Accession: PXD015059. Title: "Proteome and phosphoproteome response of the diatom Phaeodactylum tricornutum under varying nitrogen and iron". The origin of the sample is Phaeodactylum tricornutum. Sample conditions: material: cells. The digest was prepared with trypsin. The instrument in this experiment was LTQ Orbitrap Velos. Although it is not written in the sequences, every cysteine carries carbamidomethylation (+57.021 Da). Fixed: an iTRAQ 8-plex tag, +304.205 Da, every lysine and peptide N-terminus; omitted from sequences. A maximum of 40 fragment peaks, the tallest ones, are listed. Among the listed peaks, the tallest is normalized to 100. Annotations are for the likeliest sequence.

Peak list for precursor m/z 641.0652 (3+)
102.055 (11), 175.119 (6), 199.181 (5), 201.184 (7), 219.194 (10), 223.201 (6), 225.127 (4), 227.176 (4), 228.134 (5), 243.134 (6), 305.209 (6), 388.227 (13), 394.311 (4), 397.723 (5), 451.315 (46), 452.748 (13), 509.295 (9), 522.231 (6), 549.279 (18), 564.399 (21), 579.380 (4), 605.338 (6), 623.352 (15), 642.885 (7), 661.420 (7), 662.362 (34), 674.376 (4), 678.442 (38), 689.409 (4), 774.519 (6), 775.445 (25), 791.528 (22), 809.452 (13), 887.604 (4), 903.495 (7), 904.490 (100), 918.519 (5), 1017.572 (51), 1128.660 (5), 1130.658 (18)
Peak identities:
- 451.315: y1
- 564.399: y2
- 678.442: y3
- 791.528: y4
- 549.279: b2
- 662.362: b3
- 775.445: b4
- 904.490: b5
- 1017.572: b6
- 1130.658: b7
- 661.420: y3-NH3
- 199.181: IL-CO internal
- 227.176: IL internal
- 228.134: LN internal
- 243.134: LE internal
- 102.055: immonium E
- 305.209: intact tag
Candidates:
- EDILEILLNLK 0.99
Mods: only the fixed ones; Precursor error: -1.0 ppm; Bonds covered: 9 of 10; Protein's organism: Phaeodactylum tricornutum; Neutral mass: 1920.174 Da; Residues the ladder does not order: E1-D2